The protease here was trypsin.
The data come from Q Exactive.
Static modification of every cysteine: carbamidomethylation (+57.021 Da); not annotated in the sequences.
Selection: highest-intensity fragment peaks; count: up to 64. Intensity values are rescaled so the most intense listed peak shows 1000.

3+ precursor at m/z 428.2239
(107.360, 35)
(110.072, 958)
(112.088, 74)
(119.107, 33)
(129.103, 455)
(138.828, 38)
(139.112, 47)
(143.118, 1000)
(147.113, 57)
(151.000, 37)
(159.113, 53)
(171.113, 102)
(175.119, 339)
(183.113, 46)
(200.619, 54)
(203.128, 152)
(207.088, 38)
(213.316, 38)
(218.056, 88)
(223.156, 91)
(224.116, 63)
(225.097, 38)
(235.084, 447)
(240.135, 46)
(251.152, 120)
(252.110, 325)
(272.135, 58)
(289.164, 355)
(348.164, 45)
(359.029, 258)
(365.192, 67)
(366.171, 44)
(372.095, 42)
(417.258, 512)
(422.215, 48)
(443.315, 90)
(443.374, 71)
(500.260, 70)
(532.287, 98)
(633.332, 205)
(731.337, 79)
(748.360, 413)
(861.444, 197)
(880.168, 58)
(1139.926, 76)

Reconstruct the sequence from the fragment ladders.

Neutral precursor mass: 1281.650 Da, from m/z 428.2239 at charge 3+.

Reading from the C-terminal end, the y series starts at water plus a proton (19.018):
y1 175.119: +156.101 = R
y2 289.164: +114.045 = N
y3 417.258: +128.094 = K
y4 532.287: +115.029 = D
y5 633.332: +101.045 = T
y6 748.360: +115.028 = D
y7 861.444: +113.084 = L/I
Remaining mass between the last y ion and MH+: 421.21 = an unread stretch

b ions in order from the N-terminus, measured from a proton (1.007):
b2 171.113: +170.106 = a gap that fits A + V, or G + L/I (order open)
b4 422.215: +251.102 = a gap that fits H + N (order open)

Result: [170.106][251.102]LDTDKNR, incomplete where a mass is shown. I and L are not distinguished.

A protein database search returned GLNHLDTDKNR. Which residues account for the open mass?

170.106 Da is GL, whose residues add up to 170.106.
251.102 Da is NH, whose residues add up to 251.102.
Its calculated mass is 1281.643 Da, and the precursor gives 1281.650.

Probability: 99%
Fragment matches:
- H immonium, 110.072
- R-NH3 immonium, 112.088
- a2, 143.118
- b2, 171.113
- y1, 175.119
- y3-NH3^2, 200.619
- int. HL-CO, 223.156
- int. NH-CO, 224.116
- int. HL, 251.152
- int. NH, 252.110
- y2-NH3, 272.135
- y2, 289.164
- int. LNH, 365.192
- y6-NH3^2, 366.171
- y3, 417.258
- b4, 422.215
- y4, 532.287
- y5, 633.332
- y6-NH3, 731.337
- y6, 748.360
- y7, 861.444